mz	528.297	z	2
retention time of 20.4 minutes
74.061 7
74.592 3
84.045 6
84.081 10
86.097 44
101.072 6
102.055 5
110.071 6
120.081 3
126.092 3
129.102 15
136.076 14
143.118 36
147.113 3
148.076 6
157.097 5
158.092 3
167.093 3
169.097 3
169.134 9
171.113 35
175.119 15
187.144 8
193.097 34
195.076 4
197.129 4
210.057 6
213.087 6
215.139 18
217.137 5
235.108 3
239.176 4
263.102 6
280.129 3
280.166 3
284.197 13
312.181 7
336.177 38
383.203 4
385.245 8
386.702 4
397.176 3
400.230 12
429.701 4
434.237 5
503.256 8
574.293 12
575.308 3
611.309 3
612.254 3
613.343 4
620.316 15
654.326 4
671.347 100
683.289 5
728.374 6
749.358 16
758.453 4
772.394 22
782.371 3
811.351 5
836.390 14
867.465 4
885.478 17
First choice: AVLTPAAQER
P(correct): 0.99
Formula: C45H78N14O15 | Theoretical neutral mass: 1054.5771 Da | Explained intensity: 61% | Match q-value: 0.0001 | Protein match: Programmed cell death 5 protein (TGGT1_207690, A0A125YJ71) | Species: Toxoplasma gondii | Observed mass: 1054.579 Da | Stretches of unproven order: A1-V2, A7-E9
Fragment annotation: Imm-T at 74.06 | Imm-E-H2O at 84.05 | Imm-L/I at 86.10 | Imm-Q at 101.07 | Imm-E at 102.06 | a2 at 143.12 | y1-NH3 at 158.09 | internal-PA at 169.10 | b2 at 171.11 | y1 at 175.12 | internal-LT-CO at 187.14 | internal-LT-H2O at 197.13 | internal-LT at 215.14 | b3 at 284.20 | y6++ at 336.18 | b4 at 385.25 | y7++ at 386.70 | y8-H2O++ at 434.24 | y4 at 503.26 | y5 at 574.29 | y6-NH3 at 654.33 | y6 at 671.35 | y7 at 772.39 | y8-H2O at 867.47 | y8 at 885.48

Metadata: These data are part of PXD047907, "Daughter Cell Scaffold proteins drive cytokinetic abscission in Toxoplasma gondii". The sample is from Toxoplasma gondii GT1. Conditions of this sample: material: tachyzoites. Protease for the digest: trypsin. Mass spectrometer: Q Exactive.